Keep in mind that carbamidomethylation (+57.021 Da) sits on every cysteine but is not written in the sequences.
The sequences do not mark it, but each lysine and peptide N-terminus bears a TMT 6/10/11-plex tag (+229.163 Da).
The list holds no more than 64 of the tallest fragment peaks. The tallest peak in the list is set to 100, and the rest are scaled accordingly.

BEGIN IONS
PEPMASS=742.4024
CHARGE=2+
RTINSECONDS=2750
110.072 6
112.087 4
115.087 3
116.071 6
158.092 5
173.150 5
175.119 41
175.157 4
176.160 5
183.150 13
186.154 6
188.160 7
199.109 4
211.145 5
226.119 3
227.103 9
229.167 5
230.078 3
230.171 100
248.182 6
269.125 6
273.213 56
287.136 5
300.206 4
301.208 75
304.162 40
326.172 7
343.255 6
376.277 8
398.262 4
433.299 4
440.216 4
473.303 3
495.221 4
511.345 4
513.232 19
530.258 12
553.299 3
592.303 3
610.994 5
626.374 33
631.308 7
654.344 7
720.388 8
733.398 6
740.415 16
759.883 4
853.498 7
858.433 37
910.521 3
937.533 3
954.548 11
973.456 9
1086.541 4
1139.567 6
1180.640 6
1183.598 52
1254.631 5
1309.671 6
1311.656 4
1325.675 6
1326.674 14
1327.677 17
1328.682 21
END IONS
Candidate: APIDNLTPEER
Reliability: 99%
Precursor error: +1.4 ppm; Bonds covered: 9 of 10; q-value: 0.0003; Source protein: RNA-binding protein 39 (RBM39, I3KL35); Taxon: Oreochromis niloticus
Annotation:
  230.171 whole tag
  301.208 b1
  273.213 a1
  1183.598 y10
  175.119 y1
  304.162 y2
  858.433 y7
  626.374 b4
  513.232 y4-NH3
  740.415 b5
  183.150 PI-CO internal
  530.258 y4
  954.548 b7
  973.456 y8
  227.103 PE internal
  853.498 b6
  631.308 y5
  654.344 PIDNLT internal
  326.172 PID internal
  733.398 p-H2O++
  1180.640 b9
  158.092 y1-NH3
  287.136 y2-NH3
  211.145 PI internal
  112.087 immonium R-NH3
  511.345 b3
  440.216 PIDN internal
  398.262 b2
  1086.541 y9
  199.109 TP internal
  592.303 y10++
  553.299 PIDNL internal
  230.078 DN internal

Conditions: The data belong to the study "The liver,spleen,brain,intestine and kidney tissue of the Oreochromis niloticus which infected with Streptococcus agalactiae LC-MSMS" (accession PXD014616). The sample was taken from Oreochromis niloticus niloticus. The sample: fraction: 5. The protein sample was treated with trypsin for digestion. How were the spectra acquired? On Q Exactive, using HCD.